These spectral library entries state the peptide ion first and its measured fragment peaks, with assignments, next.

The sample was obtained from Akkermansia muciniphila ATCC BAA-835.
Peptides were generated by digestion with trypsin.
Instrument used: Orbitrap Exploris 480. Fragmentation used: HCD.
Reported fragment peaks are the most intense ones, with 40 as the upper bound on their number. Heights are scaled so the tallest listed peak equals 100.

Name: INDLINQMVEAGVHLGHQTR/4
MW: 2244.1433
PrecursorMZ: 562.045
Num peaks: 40
101.071 11 Imm-Q
104.053 33 Imm-M
110.071 12 Imm-H
120.081 10
129.102 9
132.076 8
201.123 11 internal DL-28
228.134 13 b2
229.118 13 internal DL
230.078 8 internal ND
243.109 13 internal NQ
342.191 9
343.161 49 b3
404.225 8 y3
411.223 8
424.728 33 y7^2+
428.251 12 a4
456.246 42 b4
502.773 23 y9^2+
538.291 55 y10^2+
541.275 8
569.331 16 b5
593.808 43 y11-18^2+
598.305 56 y5
602.813 83 y11^2+
652.347 100 y12^2+
683.375 7 b6
711.390 37 y6
717.867 41 y13^2+
773.385 12 y14-17^2+
781.897 8 y14^2+
794.404 12 b7-17
811.431 21 b7
812.445 7
830.409 8 y15-17^2+
838.918 14 y15^2+
848.449 38 y7
1004.541 11 y9
1075.573 9 y10
1204.621 7 y11
Estimated confidence: confident, 99%